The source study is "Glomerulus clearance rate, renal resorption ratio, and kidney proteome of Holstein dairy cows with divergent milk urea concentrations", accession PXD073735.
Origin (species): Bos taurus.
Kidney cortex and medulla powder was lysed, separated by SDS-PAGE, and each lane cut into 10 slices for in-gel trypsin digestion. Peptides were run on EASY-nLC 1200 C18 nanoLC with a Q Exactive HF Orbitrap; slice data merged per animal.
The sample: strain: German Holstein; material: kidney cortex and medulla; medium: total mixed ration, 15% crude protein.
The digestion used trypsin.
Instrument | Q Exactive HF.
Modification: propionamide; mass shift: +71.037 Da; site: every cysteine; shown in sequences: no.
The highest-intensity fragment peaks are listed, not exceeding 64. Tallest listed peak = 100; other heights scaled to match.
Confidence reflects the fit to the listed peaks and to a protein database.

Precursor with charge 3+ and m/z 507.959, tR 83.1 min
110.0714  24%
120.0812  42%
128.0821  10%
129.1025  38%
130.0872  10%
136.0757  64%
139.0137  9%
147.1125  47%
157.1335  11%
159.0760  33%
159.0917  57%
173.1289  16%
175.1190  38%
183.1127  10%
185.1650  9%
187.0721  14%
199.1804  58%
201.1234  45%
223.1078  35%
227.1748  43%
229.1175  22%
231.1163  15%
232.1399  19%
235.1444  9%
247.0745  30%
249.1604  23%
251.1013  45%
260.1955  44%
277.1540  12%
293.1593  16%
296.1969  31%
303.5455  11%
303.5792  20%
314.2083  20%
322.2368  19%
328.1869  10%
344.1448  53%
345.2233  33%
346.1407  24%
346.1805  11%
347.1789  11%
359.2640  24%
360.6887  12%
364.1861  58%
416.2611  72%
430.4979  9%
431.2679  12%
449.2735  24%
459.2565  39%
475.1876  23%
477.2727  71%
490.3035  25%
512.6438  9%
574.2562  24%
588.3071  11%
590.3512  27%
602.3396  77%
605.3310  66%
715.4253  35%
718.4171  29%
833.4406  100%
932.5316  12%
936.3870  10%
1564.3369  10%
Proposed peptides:
#1 IISYLVDLDMVLK - 99%
Modifications: none
Theoretical neutral mass: 1520.8524 Da
Explained intensity: 50%
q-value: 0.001
Source protein: Aldehyde dehydrogenase, mitochondrial (ALDH2, P20000)
Location: 135-147
Taxon: Bos taurus
Measured neutral mass: 1520.855 Da
Specificity: one end was not made by the enzyme
Residues whose order the peaks leave open: none
Peaks accounted for:
m/z 147.11: y1
m/z 260.20: y2
m/z 359.26: y3
m/z 490.30: y4
m/z 605.33: y5
m/z 718.42: y6
m/z 833.44: y7
m/z 227.17: b2
m/z 314.21: b3
m/z 477.27: b4
m/z 590.35: b5
m/z 129.10: y1-H2O
m/z 130.09: y1-NH3
m/z 588.31: y5-NH3
m/z 296.20: b3-H2O
m/z 459.26: b4-H2O
m/z 199.18: a2
m/z 449.27: a4
m/z 328.19: LVD internal
m/z 344.14: DLD internal
m/z 346.14: DMV internal
m/z 364.19: ISY internal
m/z 475.19: DLDM internal
m/z 136.08: imm(Y)